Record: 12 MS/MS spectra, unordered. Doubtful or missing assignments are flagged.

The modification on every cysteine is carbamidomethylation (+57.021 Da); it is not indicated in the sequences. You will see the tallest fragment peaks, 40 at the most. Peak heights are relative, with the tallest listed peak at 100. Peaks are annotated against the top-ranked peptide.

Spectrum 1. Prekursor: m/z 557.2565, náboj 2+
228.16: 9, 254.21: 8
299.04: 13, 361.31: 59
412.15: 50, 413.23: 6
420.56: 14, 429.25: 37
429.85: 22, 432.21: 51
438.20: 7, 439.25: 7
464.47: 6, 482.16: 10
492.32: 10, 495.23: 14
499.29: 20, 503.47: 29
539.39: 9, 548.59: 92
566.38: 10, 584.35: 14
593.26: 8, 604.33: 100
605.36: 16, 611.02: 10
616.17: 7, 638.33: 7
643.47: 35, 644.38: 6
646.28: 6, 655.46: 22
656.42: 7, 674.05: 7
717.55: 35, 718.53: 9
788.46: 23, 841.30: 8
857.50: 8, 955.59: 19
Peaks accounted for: 361.31 (y2) | 432.21 (y3) | 503.47 (y4) | 604.33 (y5) | 717.55 (y6) | 788.46 (y7) | 955.59 (y8) | 857.50 (y8-H3PO4) | 429.25 (y8-H3PO4++) | 228.16 (b3-H3PO4) | 299.04 (b4-H3PO4) | 412.15 (b5-H3PO4) | 492.32 (b5-H2O) | 593.26 (b6-H2O) | 584.35 (b7-H3PO4) | 655.46 (b8-H3PO4) | 841.30 (b9-H3PO4) | 548.59 (parent-H2O++) | 413.23 (b5-H3PO4 M+1) | 605.36 (y5 M+1) | 656.42 (b8-H3PO4 M+1) | 718.53 (y6 M+1)
Sequence: SAS(+79.97)ALTAAWR
Conf.: very likely
Could also be: S(+79.97)ASALTAAWR (long shot)
Modified residues: phosphorylation on S3; Calculated mass: 1112.5016 Da

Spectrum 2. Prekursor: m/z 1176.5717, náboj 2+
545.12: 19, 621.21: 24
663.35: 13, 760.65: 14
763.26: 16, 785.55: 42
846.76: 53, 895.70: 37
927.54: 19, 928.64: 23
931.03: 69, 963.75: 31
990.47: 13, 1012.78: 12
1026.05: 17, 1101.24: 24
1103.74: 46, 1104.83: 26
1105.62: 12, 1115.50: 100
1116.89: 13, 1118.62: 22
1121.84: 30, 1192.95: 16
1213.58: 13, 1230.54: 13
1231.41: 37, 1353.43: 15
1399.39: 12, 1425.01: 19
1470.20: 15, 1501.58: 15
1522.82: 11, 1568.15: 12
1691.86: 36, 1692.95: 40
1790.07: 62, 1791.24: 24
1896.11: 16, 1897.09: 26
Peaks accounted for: 785.55 (y9) | 927.54 (y11) | 1121.84 (y13) | 1192.95 (y14) | 1522.82 (y16) | 1692.95 (y18) | 1790.07 (y19) | 895.70 (y19++) | 931.03 (y20++) | 1012.78 (y21++) | 1231.41 (b12) | 1425.01 (y16-H3PO4) | 1691.86 (y19-H3PO4) | 846.76 (y19-H3PO4++) | 963.75 (y21-H3PO4++) | 1213.58 (b12-H2O) | 1230.54 (b13-H3PO4) | 1896.11 (b22-H3PO4) | 1103.74 (y23-H2O++ or y13-H2O) | 1791.24 (y19 M+1)
Sequence: AGTVYAPGLS(+79.97)YAPPAAGGAVAAPSR
Conf.: very likely
Could also be: none found
Modified residues: phosphorylation on S10; Calculated mass: 2351.1311 Da

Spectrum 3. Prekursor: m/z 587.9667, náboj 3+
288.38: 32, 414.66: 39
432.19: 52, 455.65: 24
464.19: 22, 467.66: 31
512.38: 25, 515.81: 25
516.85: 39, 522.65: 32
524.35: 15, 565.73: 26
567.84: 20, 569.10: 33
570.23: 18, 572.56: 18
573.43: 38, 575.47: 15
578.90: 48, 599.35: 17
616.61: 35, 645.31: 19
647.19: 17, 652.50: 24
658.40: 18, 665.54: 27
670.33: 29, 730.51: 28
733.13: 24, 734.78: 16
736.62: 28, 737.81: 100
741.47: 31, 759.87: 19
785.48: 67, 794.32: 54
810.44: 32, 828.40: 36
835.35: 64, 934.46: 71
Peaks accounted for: 288.38 (y2) | 432.19 (y4) | 599.35 (y5) | 670.33 (y6) | 741.47 (y7) | 828.40 (y8) | 464.19 (y9++) | 733.13 (y16++) | 665.54 (b8) | 835.35 (b10) | 934.46 (b11) | 467.66 (b11++) | 737.81 (b17++) | 794.32 (b18++) | 730.51 (y8-H3PO4) | 573.43 (b14-H2O++) | 645.31 (b16-H3PO4++) | 785.48 (b18-H2O++)
Sequence: SPLGPGGVGLVSAAS(+79.97)GSLR
Conf.: very likely
Could also be: SPLGPGGVGLVSAASGS(+79.97)LR (long shot)
Modified residues: phosphorylation on S15; Calculated mass: 1760.8822 Da

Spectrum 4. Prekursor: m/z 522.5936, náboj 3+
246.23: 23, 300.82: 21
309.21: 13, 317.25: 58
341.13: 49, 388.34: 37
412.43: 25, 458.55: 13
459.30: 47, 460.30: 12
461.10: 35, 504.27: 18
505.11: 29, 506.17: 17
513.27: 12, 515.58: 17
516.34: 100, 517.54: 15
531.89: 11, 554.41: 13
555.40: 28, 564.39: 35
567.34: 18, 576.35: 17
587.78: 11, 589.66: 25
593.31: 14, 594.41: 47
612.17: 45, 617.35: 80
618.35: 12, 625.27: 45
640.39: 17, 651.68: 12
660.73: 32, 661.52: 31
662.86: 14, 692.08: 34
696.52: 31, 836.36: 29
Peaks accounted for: 246.23 (y2) | 317.25 (y3) | 388.34 (y4) | 459.30 (y5) | 516.34 (y6) | 617.35 (y7) | 309.21 (y7++) | 564.39 (y13++) | 593.31 (b6) | 836.36 (b9) | 554.41 (b12++) | 625.27 (b14++) | 660.73 (b15++) | 696.52 (b16++) | 555.40 (y13-H2O++) | 594.41 (b7-H3PO4) | 576.35 (b14-H3PO4++) | 341.13 (b4-H3PO4 or b8-H3PO4++) | 460.30 (y5 M+1) | 618.35 (y7 M+1)
Sequence: GLST(+79.97)PGVSGITGAAAAR
Conf.: toss-up
Could also be: GLS(+79.97)TPGVSGITGAAAAR (long shot); GLSTPGVS(+79.97)GITGAAAAR (long shot)

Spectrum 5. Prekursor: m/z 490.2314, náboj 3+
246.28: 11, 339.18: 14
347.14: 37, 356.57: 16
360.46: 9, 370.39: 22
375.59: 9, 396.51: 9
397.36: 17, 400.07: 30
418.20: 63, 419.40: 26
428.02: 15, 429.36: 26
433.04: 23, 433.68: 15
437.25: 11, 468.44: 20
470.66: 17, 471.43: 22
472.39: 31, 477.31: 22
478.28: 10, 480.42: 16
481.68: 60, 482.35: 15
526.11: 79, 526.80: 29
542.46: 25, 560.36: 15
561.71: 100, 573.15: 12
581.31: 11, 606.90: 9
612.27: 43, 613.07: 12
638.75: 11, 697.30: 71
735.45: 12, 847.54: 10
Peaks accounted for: 246.28 (y2) | 347.14 (y3) | 418.20 (y4) | 560.36 (y6) | 526.11 (b12++) | 561.71 (b13++) | 612.27 (b14++) | 481.68 (b11-H2O++) | 477.31 (b12-H3PO4++)
Sequence: SSLSGS(+79.97)PAAAAAATAR
Conf.: long shot
Could also be: S(+79.97)SLSGSPAAAAAATAR (long shot); SS(+79.97)LSGSPAAAAAATAR (long shot); SSLS(+79.97)GSPAAAAAATAR (long shot)

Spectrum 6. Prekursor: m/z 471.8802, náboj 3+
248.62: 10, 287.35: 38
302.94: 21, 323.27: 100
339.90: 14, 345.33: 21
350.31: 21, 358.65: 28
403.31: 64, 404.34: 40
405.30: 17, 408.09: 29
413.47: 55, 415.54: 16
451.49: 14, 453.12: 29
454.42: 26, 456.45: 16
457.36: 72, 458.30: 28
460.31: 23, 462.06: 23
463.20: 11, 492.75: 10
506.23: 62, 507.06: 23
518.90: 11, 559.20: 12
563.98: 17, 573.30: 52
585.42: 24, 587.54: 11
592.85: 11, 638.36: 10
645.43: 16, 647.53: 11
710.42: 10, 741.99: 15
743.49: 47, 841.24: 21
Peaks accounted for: 403.31 (y3) | 573.30 (y5) | 287.35 (y5++) | 413.47 (y8++) | 841.24 (b7) | 506.23 (b9++) | 457.36 (b9-H3PO4++)
Sequence: S(+79.97)RS(+79.97)PPGVVAVER
Conf.: near certain
Could also be: none found
Modified residues: phosphorylation on S1 and phosphorylation on S3; Calculated mass: 1412.6214 Da

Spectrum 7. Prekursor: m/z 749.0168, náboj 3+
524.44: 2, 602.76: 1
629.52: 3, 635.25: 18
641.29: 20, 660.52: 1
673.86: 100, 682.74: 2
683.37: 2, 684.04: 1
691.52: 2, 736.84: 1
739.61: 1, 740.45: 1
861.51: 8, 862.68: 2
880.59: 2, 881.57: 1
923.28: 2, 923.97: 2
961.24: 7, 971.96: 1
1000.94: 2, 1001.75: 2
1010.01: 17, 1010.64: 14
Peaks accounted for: 861.51 (y15++) | 1010.01 (y18++) | 641.29 (y17+++ or y18-H3PO4+++)
Sequence: LLPSLSNRPS(+79.97)LSNTSNS(+79.97)AAR
Conf.: long shot
Could also be: LLPSLSNRPS(+79.97)LSNTS(+79.97)NSAAR (long shot); LLPSLSNRPSLS(+79.97)NTSNS(+79.97)AAR (long shot); LLPSLSNRPSLS(+79.97)NTS(+79.97)NSAAR (long shot)

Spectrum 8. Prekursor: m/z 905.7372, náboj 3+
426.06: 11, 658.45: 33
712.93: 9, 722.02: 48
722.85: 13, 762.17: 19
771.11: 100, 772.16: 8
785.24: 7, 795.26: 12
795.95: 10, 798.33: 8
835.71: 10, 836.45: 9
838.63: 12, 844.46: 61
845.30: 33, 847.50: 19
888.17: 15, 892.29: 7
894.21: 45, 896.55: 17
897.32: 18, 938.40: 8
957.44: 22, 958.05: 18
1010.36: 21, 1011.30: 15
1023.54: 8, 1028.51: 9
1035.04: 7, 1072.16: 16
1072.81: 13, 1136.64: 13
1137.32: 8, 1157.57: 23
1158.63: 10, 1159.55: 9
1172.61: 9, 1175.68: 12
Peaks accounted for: 938.40 (y10) | 658.45 (y13++) | 771.11 (y15++) | 844.46 (y16++) | 957.44 (y18++) | 1072.16 (y20++) | 1136.64 (y21++) | 1028.51 (b9) | 1175.68 (b10) | 426.06 (b4-H2O) | 785.24 (b7-NH3) | 897.32 (b8-H2O) | 1157.57 (b10-H2O) | 722.02 (y15-H3PO4++ or y14++) | 1158.63 (b10-H2O M+1)
Sequence: EENAETQILM(+15.99)PKPS(+79.97)LGSNNGSAM(+15.99)GK
Conf.: toss-up
Could also be: EENAETQILM(+15.99)PKPSLGSNNGS(+79.97)AM(+15.99)GK (long shot); EENAETQILM(+15.99)PKPSLGS(+79.97)NNGSAM(+15.99)GK (long shot)

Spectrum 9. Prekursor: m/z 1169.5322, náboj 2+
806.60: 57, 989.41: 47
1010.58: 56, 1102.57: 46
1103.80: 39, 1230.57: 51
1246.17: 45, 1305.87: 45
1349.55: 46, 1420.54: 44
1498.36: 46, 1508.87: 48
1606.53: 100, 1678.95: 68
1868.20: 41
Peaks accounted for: 989.41 (y8) | 1102.57 (y9) | 1230.57 (y10) | 1349.55 (b12) | 1420.54 (b13) | 1606.53 (b14) | 1010.58 (b10-H3PO4) | 1508.87 (b14-H3PO4)
Sequence: IDLETAVS(+79.97)QAQIAWENQLND
Conf.: likely
Could also be: IDLET(+79.97)AVSQAQIAWENQLND (long shot)

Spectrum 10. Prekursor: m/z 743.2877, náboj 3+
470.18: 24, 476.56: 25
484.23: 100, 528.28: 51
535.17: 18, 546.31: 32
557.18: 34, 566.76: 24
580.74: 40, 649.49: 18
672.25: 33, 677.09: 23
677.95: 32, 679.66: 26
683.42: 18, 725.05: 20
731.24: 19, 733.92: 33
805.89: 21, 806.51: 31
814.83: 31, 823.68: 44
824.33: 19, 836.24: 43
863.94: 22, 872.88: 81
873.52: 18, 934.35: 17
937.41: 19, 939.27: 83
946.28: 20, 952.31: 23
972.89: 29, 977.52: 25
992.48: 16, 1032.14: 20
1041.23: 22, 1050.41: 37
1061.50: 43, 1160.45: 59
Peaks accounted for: 557.18 (y5) | 939.27 (y8) | 470.18 (y8++) | 824.33 (y14++) | 872.88 (y15++) | 937.41 (y16++) | 972.89 (y17++) | 484.23 (b5) | 946.28 (b9) | 1061.50 (b10) | 1160.45 (b11) | 580.74 (b11++) | 836.24 (b15++) | 977.52 (b17++) | 1041.23 (b19++) | 546.31 (y6-H3PO4) | 863.94 (y15-H2O++) | 679.66 (b13-H3PO4++) | 992.48 (b19-H3PO4++)
Sequence: SPVAEPFAM(+15.99)DVES(+79.97)QSS(+79.97)DGAK
Conf.: likely
Could also be: SPVAEPFAM(+15.99)DVES(+79.97)QS(+79.97)SDGAK (long shot); SPVAEPFAM(+15.99)DVESQS(+79.97)S(+79.97)DGAK (long shot)

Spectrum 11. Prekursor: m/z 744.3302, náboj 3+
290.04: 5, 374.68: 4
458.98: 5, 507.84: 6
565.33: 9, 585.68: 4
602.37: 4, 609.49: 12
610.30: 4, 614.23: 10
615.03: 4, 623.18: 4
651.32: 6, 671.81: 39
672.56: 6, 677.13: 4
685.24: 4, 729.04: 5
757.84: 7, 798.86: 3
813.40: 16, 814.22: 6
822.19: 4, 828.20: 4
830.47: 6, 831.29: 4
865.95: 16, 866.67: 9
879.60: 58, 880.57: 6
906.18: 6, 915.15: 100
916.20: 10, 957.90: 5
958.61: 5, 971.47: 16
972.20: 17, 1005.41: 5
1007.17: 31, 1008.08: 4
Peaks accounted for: 374.68 (y6++) | 507.84 (y8++) | 585.68 (y9++) | 614.23 (y10++) | 757.84 (y13++) | 879.60 (y15++) | 971.47 (y17++) | 1007.17 (y18++) | 290.04 (b3) | 609.49 (b12++) | 565.33 (y10-H3PO4++) | 830.47 (y15-H3PO4++) | 865.95 (y16-H3PO4++) | 957.90 (y18-H3PO4++) | 671.81 (y11++ or y18+++) | 915.15 (y7 or y16++)
Sequence: AFALADQDGDGRVS(+79.97)PEEFAR
Conf.: near certain
Could also be: none found
Modified residues: phosphorylation on S14; Calculated mass: 2229.9692 Da

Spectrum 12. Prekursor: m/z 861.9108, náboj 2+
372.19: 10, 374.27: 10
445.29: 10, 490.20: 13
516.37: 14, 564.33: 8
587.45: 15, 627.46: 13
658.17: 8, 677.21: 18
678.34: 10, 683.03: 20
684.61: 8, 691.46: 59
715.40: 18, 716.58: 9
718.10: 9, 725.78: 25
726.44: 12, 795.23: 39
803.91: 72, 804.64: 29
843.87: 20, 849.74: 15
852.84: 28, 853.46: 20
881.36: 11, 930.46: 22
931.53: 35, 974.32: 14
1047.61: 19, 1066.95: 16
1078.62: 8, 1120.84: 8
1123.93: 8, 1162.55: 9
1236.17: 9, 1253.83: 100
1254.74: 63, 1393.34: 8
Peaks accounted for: 374.27 (y4) | 445.29 (y5) | 516.37 (y6) | 587.45 (y7) | 658.17 (y8) | 715.40 (y9) | 930.46 (y11) | 1253.83 (y14) | 627.46 (y14++) | 691.46 (y15++) | 372.19 (b4-H3PO4) | 1047.61 (b10-H2O) | 852.84 (parent-H2O++) | 716.58 (y9 M+1) | 1254.74 (y14 M+1)
Sequence: S(+79.97)SSQPLLNTGAAAAAAGR
Conf.: likely
Could also be: SS(+79.97)SQPLLNTGAAAAAAGR (long shot); SSS(+79.97)QPLLNTGAAAAAAGR (long shot)

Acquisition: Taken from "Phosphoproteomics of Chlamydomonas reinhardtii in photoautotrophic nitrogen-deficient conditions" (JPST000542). The study asks which phosphorylation events depend on the kinase TAR1 in Chlamydomonas reinhardtii under photoautotrophic nitrogen-deficient conditions with air containing 5% CO2. Wild type, the tar1-1 mutant and a third line (C1, probably a complemented line) were sampled at 0, 0.5 and 6 h, with four replicates each, for phosphoproteomics. Phosphopeptide-enriched digests of Chlamydomonas cells analysed by LC-MS/MS on an LTQ Orbitrap. The digest was prepared with trypsin. Source instrument: LTQ Orbitrap. Low-resolution MS/MS; allow 0.5 m/z on fragment masses.